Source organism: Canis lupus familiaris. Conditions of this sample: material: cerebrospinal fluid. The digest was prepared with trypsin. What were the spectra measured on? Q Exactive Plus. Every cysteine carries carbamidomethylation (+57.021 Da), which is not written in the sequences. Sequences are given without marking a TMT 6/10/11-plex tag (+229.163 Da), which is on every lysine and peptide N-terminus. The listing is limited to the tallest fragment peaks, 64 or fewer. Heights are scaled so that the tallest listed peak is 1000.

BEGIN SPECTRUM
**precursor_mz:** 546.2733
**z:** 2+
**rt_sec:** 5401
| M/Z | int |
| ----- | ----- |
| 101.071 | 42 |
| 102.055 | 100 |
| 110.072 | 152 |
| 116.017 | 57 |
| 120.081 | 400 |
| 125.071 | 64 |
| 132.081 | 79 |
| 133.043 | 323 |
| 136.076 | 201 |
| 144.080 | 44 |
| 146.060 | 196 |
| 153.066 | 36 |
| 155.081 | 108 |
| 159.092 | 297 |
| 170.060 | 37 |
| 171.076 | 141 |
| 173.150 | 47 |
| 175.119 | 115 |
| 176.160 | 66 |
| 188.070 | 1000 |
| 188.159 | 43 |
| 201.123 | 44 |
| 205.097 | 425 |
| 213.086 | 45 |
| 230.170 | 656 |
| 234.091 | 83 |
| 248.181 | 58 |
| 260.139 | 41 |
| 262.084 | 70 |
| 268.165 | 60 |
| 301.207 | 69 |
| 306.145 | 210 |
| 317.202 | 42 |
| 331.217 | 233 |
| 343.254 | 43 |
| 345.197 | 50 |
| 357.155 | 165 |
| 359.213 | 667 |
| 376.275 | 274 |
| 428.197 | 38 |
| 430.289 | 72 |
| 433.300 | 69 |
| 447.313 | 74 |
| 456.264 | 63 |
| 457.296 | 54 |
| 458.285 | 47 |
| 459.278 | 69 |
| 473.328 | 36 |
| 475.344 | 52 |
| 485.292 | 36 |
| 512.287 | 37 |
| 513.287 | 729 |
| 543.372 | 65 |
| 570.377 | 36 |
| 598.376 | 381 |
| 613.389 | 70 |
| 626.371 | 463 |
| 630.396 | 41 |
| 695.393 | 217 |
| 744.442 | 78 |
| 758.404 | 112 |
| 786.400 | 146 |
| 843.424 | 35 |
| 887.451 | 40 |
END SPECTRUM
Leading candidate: EPGICTW
Estimated confidence: 0.98
Modified residues: only the fixed ones | Formula: C46[13C]4H75N10[15N]O14S | Calculated monoisotopic mass: 1090.5320 Da | Share of listed intensity explained: 51% | Backbone bonds with an ion: 6 of 6
Peak annotations: 513.287 [b3] | 359.213 [b1] | 230.170 [intact tag] | 626.371 [b4] | 205.097 [y1] | 598.376 [a4] | 133.043 [immonium C(cam)] | 159.092 [immonium W] | 331.217 [a1] | 306.145 [y2] | 786.400 [b5] | 758.404 [a5] | 102.055 [immonium E] | 456.264 [b2] | 268.165 [PGI internal] | 887.451 [b6] | 428.197 [PGIC internal] | 485.292 [a3]